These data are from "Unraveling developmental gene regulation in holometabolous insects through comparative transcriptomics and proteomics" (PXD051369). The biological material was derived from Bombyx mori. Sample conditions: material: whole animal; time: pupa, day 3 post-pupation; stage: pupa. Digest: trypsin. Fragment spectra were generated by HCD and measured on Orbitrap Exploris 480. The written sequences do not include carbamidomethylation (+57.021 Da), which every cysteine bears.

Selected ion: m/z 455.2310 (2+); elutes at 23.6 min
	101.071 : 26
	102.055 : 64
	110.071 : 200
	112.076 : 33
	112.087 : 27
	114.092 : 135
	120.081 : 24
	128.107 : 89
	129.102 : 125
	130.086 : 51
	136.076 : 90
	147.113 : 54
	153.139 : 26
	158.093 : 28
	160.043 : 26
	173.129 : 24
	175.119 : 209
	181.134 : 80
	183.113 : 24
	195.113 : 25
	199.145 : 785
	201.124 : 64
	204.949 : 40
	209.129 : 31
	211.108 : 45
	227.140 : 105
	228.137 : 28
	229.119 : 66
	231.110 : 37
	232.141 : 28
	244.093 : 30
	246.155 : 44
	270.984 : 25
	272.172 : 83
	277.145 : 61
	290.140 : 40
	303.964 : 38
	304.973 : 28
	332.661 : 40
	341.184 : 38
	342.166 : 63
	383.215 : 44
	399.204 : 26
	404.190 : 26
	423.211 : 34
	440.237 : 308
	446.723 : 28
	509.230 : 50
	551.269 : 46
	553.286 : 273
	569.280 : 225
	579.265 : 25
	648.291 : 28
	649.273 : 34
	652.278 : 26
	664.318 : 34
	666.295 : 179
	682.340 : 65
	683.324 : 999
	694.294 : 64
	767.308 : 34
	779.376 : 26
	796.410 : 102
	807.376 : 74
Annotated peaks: Imm-E (102.055), Imm-H (110.071), Imm-R-NH3 (112.087), y_1-NH3 (158.093), y_1 (175.119), a_2 (199.145), b_2-H2O (209.129), b_2 (227.140), internal-IN (228.137), internal-NE (244.093), y_2 (246.155), b_6²⁺ (332.661), b_3 (341.184), y_6²⁺ (342.166), y_3 (383.215), y_4-NH3 (423.211), y_4 (440.237), precursor-NH3²⁺ (446.723), b_5-H2O (509.230), y_5-H2O (551.269), y_5 (569.280), y_6-NH3 (666.295), y_6 (683.324), y_7-NH3 (779.376), y_7 (796.410)
Putative peptide: [+42.0106]-AINEGHAR, probability 85%; or none of these, probability 15%
Modifications: acetylation on the N-terminus; Chemical formula: C37H60N14O13